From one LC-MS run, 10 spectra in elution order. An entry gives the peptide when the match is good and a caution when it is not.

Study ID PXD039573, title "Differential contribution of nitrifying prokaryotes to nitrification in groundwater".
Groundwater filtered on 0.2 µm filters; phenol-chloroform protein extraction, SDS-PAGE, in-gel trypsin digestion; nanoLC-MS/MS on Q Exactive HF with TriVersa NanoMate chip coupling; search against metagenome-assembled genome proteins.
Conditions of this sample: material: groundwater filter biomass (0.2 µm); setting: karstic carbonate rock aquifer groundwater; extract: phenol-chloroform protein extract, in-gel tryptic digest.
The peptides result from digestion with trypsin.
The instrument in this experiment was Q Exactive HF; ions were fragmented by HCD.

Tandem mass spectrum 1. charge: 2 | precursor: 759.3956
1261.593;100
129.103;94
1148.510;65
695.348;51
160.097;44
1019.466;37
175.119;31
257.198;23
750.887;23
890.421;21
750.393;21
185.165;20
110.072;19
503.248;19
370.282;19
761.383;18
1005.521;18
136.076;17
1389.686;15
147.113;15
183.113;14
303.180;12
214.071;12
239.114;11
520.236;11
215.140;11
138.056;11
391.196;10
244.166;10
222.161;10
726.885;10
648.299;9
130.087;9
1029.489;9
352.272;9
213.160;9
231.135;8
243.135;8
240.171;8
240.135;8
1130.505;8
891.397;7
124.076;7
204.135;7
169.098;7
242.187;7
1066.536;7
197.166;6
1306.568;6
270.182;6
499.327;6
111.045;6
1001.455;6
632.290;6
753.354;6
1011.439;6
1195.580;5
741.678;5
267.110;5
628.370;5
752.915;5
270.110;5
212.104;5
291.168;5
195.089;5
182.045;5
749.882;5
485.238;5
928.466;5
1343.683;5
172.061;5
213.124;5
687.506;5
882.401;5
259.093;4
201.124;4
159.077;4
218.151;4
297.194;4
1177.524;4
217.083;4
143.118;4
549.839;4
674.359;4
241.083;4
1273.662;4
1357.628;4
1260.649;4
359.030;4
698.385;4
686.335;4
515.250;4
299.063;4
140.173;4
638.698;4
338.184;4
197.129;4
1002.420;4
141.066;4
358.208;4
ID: KKLEQ[Deamidated]ELQESER, 0.99
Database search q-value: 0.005
Fragment annotation: y10 (1261.593), y9 (1148.510), y11^2 (695.348), y8 (1019.466), y1 (175.119), b2 (257.198), p-17^2 (750.887), y7 (890.421), p-18^2 (750.393), b3 (370.282), y6 (761.383), y11 (1389.686), y4 (520.236), LE-28 internal (215.140), y3 (391.196), y5 (648.299), b3-18 (352.272), LE internal (243.135), b2-17 (240.171), y9-18 (1130.505), KL internal (242.187), b4 (499.327), y8-18 (1001.455), b5 (628.370), b11 (1343.683), EQ[Deamidated] internal (259.093), ES internal (217.083), EQ[Deamidated]-18 internal (241.083), y11-18^2 (686.335)

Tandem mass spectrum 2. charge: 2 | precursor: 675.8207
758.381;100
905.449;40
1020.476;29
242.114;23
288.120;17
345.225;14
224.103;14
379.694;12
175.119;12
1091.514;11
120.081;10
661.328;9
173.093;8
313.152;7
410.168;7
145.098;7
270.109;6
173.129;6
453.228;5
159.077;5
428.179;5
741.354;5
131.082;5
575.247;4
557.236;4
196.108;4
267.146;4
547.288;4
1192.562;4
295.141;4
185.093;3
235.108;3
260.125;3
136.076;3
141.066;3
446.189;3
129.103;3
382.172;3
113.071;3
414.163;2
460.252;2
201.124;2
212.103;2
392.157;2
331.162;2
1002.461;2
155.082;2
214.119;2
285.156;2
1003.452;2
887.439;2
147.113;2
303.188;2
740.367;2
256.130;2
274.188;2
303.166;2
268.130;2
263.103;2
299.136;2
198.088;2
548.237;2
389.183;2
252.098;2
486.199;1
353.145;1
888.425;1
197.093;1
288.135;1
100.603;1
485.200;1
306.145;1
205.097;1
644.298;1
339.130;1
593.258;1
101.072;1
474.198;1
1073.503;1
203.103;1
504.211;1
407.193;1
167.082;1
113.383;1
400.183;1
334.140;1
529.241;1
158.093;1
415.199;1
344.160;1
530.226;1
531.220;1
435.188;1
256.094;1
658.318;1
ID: GTTADFPNSDAVR, 0.75
Fragment annotation: y7 (758.381), y8 (905.449), y9 (1020.476), b3-18 (242.114), TAD internal (288.120), y3 (345.225), y7^2 (379.694), y1 (175.119), y10 (1091.514), imm. F (120.081), y6 (661.328), TA internal (173.093), b4-18 (313.152), TA-28 internal (145.098), TAD-18 internal (270.109), y8^2 (453.228), b2 (159.077), b5-18 (428.179), y7-17 (741.354), a2 (131.082), b6-18 (575.247), y5 (547.288), y11 (1192.562), TT-18 internal (185.093), DF-28 internal (235.108), b3 (260.125), b2-18 (141.066), b5 (446.189), PNSD internal (414.163), y4 (460.252), PN internal (212.103), b4 (331.162), y9-18 (1002.461), TA-18 internal (155.082), y9-17 (1003.452), y8-18 (887.439), y7-18 (740.367), y2 (274.188), a4 (303.166), DF internal (263.103), PNS internal (299.136), y8-17 (888.425), PNSDA internal (485.200), y6-17 (644.298), b6 (593.258), DFPN internal (474.198), y10-18 (1073.503), TT internal (203.103), ADF internal (334.140), y1-17 (158.093), TADF internal (435.188)

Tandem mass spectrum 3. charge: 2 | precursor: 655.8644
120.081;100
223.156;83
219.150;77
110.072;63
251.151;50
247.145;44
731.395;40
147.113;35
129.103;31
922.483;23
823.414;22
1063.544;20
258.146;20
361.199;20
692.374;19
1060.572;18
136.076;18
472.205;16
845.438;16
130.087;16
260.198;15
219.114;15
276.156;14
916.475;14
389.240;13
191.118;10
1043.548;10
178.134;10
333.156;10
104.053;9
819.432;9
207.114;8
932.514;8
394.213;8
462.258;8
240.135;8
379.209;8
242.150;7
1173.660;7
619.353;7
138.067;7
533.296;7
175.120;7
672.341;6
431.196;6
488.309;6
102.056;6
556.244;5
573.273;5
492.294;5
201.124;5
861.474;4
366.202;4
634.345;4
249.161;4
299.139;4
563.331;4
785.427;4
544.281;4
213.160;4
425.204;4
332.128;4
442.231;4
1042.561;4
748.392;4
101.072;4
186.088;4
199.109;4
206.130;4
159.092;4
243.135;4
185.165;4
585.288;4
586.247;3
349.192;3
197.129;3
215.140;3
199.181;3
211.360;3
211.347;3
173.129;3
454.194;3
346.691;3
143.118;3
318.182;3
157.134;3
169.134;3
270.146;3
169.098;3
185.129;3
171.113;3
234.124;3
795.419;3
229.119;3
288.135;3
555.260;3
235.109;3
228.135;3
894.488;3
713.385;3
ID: no peptide assigned

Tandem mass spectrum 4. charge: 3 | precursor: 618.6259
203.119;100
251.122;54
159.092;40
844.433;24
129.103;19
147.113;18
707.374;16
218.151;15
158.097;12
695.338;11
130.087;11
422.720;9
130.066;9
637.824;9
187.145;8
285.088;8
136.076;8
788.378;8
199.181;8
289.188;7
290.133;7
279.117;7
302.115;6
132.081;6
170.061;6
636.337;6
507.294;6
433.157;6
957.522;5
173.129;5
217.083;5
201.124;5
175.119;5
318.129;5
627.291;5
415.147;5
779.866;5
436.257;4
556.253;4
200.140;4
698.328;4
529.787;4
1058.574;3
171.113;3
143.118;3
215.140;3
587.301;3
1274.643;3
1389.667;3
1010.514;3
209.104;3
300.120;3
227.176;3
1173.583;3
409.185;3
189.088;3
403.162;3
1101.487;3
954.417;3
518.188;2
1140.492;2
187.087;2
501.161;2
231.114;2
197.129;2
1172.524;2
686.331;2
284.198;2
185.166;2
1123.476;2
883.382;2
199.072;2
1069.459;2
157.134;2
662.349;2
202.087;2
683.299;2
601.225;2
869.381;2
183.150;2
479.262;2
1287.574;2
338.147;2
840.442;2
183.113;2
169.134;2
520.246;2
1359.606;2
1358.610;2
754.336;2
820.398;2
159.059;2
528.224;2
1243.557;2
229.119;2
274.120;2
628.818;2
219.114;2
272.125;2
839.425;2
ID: FMWDTDTIHAEAFAAK, 0.75
Fragment annotation: a2 (251.122), imm. W (159.092), y8 (844.433), y1-18 (129.103), y1 (147.113), y7 (707.374), y2 (218.151), y13^2 (695.338), y1-17 (130.087), y8^2 (422.720), y12^2 (637.824), TI-28 internal (187.145), y14^2 (788.378), y3 (289.188), MW-28 internal (290.133), b2 (279.117), WD internal (302.115), y6 (636.337), y5 (507.294), MWD internal (433.157), y9 (957.522), DT internal (217.083), y2-17 (201.124), MW internal (318.129), y14-17^2 (779.866), y4 (436.257), y2-18 (200.140), y10^2 (529.787), y10 (1058.574), TI internal (215.140), y11^2 (587.301), y12 (1274.643), y13 (1389.667), HA internal (209.104), y11 (1173.583), HAEA internal (409.185), DT-28 internal (189.088), WDT internal (403.162), WDTD internal (518.188), TI-18 internal (197.129), y13-18^2 (686.331), DT-18 internal (199.072), y9^2 (479.262), HAE internal (338.147), WD-28 internal (274.120), y12-18^2 (628.818), AF internal (219.114), AEA internal (272.125)

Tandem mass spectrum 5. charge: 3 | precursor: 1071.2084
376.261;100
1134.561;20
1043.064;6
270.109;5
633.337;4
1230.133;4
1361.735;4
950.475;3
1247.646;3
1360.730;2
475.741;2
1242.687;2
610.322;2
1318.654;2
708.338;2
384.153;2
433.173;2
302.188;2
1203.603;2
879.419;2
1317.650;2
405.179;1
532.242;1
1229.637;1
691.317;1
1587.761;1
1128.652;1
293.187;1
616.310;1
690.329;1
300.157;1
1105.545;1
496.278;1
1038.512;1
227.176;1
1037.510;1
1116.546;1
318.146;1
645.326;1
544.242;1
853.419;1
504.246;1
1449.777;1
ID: EAVFNFPEGIVN[Deamidated]PGDYVIIPSPGYPPYTR selected as M+2, 0.50 / EAVFNFPEGIVNPGDYVIIPSPGYPPYTR selected as M+3, 0.35
Deamidation and a 13C precursor both add about 1 Da.
Fragment annotation for the first candidate: y10 (1134.561), N[Deamidated]PG internal (270.109), y5 (633.337), y12 iso1 (1361.735), y8 (950.475), y11 (1247.646), y12 (1360.730), y8^2 (475.741), b6 (708.338), PGDY internal (433.173), b11 (1203.603), SPGY internal (405.179), PGDYV internal (532.242), y11-18 (1229.637), b6-17 (691.317), y5-17 (616.310), b6-18 (690.329), b3 (300.157), PEGIV internal (496.278), y9 iso1 (1038.512), y9 (1037.510), y10-18 (1116.546), PGY internal (318.146), PGDYVI internal (645.326), b5-17 (544.242), y7 (853.419)

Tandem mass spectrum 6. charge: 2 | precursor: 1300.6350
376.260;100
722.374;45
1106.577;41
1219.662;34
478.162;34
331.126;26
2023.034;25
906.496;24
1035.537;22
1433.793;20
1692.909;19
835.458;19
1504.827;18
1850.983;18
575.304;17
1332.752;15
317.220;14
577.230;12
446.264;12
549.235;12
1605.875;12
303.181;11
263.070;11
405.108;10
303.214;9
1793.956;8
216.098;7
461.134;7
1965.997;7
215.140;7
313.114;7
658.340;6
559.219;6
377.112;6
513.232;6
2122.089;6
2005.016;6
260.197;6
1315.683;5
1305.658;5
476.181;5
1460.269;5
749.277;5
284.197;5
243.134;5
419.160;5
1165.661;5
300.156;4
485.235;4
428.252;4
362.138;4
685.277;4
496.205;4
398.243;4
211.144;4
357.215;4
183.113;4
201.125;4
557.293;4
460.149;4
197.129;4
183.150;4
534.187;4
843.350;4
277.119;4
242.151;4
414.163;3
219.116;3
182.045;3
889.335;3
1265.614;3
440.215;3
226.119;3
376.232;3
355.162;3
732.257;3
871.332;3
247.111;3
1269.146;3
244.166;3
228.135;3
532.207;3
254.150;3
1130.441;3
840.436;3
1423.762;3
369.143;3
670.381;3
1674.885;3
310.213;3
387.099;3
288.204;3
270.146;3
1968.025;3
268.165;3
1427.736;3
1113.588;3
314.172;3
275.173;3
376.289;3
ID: TNDM[Oxidation]VGDGTSTATLLAEAIFEEGIK selected as M+1, 0.50 / TNDM[Oxidation]VGDGTSTATLLAEAIFEEGLK selected as M+1, 0.50
Mass alone cannot separate the I and L versions.
Fragment annotation for the first candidate: y6 (722.374), y10 (1106.577), y11 (1219.662), b4 (478.162), b3 (331.126), y20 (2023.034), y8 (906.496), y9 (1035.537), y13 (1433.793), y16 (1692.909), y7 (835.458), y14 (1504.827), y18 (1850.983), y5 (575.304), y12 (1332.752), y3 (317.220), b5 (577.230), y4 (446.264), a5 (549.235), y15 (1605.875), DM[Oxidation] internal (263.070), y17 (1793.956), b2 (216.098), b4-17 (461.134), y19 (1965.997), TL internal (215.140), b3-18 (313.114), b5-18 (559.219), NDM[Oxidation] internal (377.112), b5-64 (513.232), y21 (2122.089), y20-18 (2005.016), y2 (260.197), NDM[Oxidation]V internal (476.181), b7 (749.277), DM[Oxidation]VG internal (419.160), EGI internal (300.156), y4-18 (428.252), DM[Oxidation]V internal (362.138), b7-64 (685.277), y5-18 (557.293), b4-18 (460.149), TL-18 internal (197.129), b9-64 (843.350), FE internal (277.119), b4-64 (414.163), M[Oxidation]V-28 internal (219.116), b9-18 (889.335), b7-17 (732.257), M[Oxidation]V internal (247.111), y16-18 (1674.885), LAE internal (314.172)

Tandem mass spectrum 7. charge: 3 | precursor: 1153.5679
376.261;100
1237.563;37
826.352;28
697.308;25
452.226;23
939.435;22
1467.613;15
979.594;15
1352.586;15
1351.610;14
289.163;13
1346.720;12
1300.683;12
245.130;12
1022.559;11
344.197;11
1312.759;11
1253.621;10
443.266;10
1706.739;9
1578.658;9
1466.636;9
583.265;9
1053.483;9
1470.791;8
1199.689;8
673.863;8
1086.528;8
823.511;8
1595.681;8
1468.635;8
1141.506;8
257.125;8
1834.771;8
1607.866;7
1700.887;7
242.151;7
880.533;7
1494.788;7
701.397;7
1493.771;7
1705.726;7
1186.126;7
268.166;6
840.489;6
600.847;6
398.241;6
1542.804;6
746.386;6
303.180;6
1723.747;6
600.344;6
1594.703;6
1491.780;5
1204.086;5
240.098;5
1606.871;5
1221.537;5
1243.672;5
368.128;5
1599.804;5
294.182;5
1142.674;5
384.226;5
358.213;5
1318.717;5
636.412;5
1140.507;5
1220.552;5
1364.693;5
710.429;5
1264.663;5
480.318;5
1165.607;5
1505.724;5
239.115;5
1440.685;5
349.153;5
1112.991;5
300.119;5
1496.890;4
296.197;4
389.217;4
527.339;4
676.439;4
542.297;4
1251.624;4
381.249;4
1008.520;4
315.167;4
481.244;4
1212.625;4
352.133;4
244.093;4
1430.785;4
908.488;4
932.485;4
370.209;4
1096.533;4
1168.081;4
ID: FPVVGPILGVYGM[Oxidation]FLQQQDN[Deamidated]PSNIENMYNR selected as M+1, 0.80
Fragment annotation: y10 (1237.563), y6 (826.352), y5 (697.308), y3 (452.226), y7 (939.435), y12 (1467.613), b10 (979.594), y11 (1352.586), y2 (289.163), b13 (1346.720), b2 (245.130), b3 (344.197), b4 (443.266), y14-17 (1706.739), y13-17 (1578.658), y4 (583.265), y8 (1053.483), b12 (1199.689), b8 (823.511), y13 (1595.681), y9 iso1 (1141.506), QQ internal (257.125), y15-17 (1834.771), b15 iso1 (1607.866), LQ internal (242.151), b9 (880.533), b14 (1493.771), y14-18 (1705.726), GPI internal (268.166), y14 (1723.747), b15 (1606.871), YGM[Oxidation] internal (368.128), b11 (1142.674), a13 (1318.717), y9 (1140.507), y10-17 (1220.552), b7 (710.429), PILGV internal (480.318), y5^2 (349.153), N[Deamidated]PS internal (300.119), PVV internal (296.197), FLQ internal (389.217), GPIL internal (381.249), SNI internal (315.167), GM[Oxidation]F internal (352.133), QD internal (244.093), LQQ internal (370.209)

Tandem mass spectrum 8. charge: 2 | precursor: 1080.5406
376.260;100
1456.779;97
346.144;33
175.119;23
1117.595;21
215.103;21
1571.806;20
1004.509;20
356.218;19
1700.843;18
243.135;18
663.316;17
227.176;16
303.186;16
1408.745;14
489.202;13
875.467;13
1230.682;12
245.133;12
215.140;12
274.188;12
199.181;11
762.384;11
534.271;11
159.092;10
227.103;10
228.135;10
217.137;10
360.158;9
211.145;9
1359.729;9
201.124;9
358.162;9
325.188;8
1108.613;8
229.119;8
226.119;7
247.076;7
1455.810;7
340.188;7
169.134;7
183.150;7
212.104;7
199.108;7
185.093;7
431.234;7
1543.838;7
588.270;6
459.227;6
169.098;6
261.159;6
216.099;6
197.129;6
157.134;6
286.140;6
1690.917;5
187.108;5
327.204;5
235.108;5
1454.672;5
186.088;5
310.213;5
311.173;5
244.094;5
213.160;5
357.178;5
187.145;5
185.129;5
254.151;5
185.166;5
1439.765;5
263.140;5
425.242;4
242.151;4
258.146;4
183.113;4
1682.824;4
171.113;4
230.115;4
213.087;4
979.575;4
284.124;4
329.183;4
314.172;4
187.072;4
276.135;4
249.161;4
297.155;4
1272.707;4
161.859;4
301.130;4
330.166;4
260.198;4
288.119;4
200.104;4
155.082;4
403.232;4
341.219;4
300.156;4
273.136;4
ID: VDMLEDPELLDLVEMEIR selected as M+1, 0.99
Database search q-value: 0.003
Fragment annotation: y12 (1456.779), b3 (346.144), y1 (175.119), y9 (1117.595), b2 (215.103), y13 (1571.806), y8 (1004.509), ELL internal (356.218), y14 (1700.843), DMLE internal (489.202), y10 (1230.682), DML internal (360.158), y11 (1359.729), LED internal (358.162), PEL internal (340.188), a4 (431.234), b5 (588.270), b4 (459.227), a2 (187.108), y12-17 (1439.765), y14-18 (1682.824)

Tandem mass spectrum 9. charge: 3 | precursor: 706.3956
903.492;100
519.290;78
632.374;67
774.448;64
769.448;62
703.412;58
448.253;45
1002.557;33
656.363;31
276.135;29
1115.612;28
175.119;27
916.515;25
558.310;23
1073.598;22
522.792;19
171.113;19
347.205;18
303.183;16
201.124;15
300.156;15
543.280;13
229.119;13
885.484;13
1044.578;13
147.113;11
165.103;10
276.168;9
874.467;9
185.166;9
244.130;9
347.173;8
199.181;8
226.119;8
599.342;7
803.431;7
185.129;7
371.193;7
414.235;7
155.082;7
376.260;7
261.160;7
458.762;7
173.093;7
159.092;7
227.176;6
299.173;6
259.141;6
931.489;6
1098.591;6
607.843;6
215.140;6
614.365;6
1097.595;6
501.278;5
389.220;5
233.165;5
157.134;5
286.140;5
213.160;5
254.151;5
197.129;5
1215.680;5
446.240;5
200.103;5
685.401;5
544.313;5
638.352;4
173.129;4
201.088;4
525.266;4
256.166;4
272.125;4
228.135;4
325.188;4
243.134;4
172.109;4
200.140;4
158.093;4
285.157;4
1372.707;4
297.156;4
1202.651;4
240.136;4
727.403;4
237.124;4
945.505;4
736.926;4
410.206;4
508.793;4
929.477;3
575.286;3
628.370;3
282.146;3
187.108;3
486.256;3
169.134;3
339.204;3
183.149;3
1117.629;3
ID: no peptide assigned

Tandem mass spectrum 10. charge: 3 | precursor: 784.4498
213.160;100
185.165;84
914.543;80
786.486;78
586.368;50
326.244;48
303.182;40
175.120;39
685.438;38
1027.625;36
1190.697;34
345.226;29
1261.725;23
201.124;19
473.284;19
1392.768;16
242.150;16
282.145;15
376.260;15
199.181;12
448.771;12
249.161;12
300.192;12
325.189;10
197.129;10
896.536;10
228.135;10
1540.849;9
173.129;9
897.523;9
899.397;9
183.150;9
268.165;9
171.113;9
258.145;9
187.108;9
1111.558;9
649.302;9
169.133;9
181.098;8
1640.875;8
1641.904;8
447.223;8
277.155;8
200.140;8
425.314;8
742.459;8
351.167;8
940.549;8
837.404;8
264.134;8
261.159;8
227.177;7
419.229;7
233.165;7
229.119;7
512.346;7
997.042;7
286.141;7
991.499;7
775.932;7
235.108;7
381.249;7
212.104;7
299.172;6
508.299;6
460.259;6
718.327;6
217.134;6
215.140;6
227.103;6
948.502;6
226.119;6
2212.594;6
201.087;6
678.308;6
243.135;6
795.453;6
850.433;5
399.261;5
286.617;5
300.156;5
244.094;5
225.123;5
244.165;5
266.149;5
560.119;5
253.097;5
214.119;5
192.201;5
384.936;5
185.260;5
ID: VIIVSPTTFMAYLQTVLQGLR selected as M+1, 0.99
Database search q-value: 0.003
Fragment annotation: b2 (213.160), a2 (185.165), y8 (914.543), y7 (786.486), y5 (586.368), b3 (326.244), y1 (175.120), y6 (685.438), y9 (1027.625), y10 (1190.697), y3 (345.226), y11 (1261.725), TV internal (201.124), y4 (473.284), y12 (1392.768), LQ internal (242.150), PTT-18 internal (282.145), II-28 internal (199.181), y8-18^2 (448.771), YL-28 internal (249.161), IVS internal (300.192), y8-18 (896.536), TV-28 internal (173.129), y8-17 (897.523), GL internal (171.113), VS internal (187.108), PTTFMA internal (649.302), y14 (1640.875), PTTF internal (447.223), YL internal (277.155), b4 (425.314), b9-18 (940.549), II internal (227.177), b5 (512.346), SPT internal (286.141), AY internal (235.108), LQG internal (299.172), PTT internal (300.156)